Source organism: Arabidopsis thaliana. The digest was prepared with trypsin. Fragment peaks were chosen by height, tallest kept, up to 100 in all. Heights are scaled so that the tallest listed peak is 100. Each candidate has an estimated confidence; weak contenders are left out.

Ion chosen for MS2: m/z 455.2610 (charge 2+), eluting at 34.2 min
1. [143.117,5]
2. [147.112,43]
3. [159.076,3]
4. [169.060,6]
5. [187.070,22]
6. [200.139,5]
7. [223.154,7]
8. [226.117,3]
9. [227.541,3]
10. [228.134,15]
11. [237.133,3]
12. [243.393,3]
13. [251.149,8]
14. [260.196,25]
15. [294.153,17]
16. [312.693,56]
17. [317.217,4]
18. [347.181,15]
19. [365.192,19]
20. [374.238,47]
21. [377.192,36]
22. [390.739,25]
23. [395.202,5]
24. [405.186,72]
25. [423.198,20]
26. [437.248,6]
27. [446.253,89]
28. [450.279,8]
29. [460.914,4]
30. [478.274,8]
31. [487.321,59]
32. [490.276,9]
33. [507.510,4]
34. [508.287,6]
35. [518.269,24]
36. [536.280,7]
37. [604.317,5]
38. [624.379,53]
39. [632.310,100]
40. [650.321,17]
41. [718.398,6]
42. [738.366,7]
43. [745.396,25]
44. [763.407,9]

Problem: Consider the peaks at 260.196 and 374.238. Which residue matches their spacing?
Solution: A residue mass of 114.043, that of asparagine (N), matches the observed gap of 114.042.

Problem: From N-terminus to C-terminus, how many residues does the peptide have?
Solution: Its length is 8 residues.

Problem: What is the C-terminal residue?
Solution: K = lysine.

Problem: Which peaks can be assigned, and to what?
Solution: 632.31 b6-H2O, 446.25 prec-H2O^2, 405.19 b4-H2O, 487.32 y4, 312.69 y5^2, 624.38 y5, 374.24 y3, 147.11 y1, 745.40 b7-H2O, 260.20 y2, 390.74 y7^2, 518.27 b5-H2O, 187.07 b2, 423.20 b4, 365.19 int. HIN, 650.32 b6, 294.15 int. GVH, 228.13 int. IN, 763.41 b7, 251.15 int. HI, 478.27 int. HINL, 223.15 int. HI-CO, 536.28 b5, 508.29 a5, 169.06 b2-H2O, 200.14 int. IN-CO, 395.20 a4, 159.08 a2, 237.13 int. VH

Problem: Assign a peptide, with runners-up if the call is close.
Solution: EGVHINLK
Estimated probability: 99%

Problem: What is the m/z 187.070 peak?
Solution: m/z 187.070, ion b2, the first 2 residues (EG), charge 1+.